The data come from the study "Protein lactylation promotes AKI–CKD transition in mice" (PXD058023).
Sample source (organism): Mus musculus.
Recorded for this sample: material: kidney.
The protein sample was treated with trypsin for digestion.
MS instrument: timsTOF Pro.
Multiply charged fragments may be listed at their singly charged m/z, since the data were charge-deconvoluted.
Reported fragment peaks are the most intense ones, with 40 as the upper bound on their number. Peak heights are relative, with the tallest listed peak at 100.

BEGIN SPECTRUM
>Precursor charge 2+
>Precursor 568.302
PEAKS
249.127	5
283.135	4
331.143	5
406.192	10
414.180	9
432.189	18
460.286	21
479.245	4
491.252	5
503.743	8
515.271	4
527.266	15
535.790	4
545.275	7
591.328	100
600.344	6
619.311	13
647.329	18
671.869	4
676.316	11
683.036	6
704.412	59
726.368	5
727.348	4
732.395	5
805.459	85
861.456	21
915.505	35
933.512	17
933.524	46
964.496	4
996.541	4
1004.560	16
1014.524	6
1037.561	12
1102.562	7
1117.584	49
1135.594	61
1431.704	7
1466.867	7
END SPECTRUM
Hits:
- MAQTIMK[+86.0368]AR	90%
Molecular formula: C47H86N14O14S2
Calculated monoisotopic mass: 1134.5889 Da
Share of listed intensity explained: 67%
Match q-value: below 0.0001
Protein match: V-type proton ATPase subunit D (Atp6v1d, P57746)
Residues the ladder does not order: K7-R9
Fragment annotation:
460.286: y3
591.328: y4
704.412: y5
805.459: y6
933.524: y7
1004.560: y8
331.143: b3
432.189: b4
545.275: b5
676.316: b6
915.505: y7-H2O
414.180: b4-H2O
527.266: b5-H2O
1135.594: parent